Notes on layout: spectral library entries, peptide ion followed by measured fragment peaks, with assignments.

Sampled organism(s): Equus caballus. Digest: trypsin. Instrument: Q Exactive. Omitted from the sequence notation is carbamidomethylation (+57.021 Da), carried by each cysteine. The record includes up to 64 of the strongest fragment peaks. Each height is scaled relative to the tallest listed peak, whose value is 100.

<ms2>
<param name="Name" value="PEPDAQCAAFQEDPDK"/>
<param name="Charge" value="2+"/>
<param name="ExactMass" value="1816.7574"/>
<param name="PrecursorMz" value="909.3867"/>
<peak_list>
  <Peak mz="147.1126" intensity="31" label="y1"/>
  <Peak mz="185.0919" intensity="14" label="PD-CO internal"/>
  <Peak mz="199.1077" intensity="56" label="a2"/>
  <Peak mz="213.0871" intensity="58" label="PD internal"/>
  <Peak mz="227.1024" intensity="50" label="b2"/>
  <Peak mz="262.1392" intensity="15" label="y2"/>
  <Peak mz="284.1240" intensity="26" label="PDA internal"/>
  <Peak mz="359.1924" intensity="100" label="y3"/>
  <Peak mz="412.1822" intensity="40" label="PDAQ internal"/>
  <Peak mz="878.3864" intensity="24" label="y7"/>
  <Peak mz="949.4225" intensity="29" label="y8"/>
  <Peak mz="1020.4603" intensity="30" label="y9"/>
  <Peak mz="1180.4895" intensity="35" label="y10"/>
</peak_list>
</ms2>
Confidence: 99%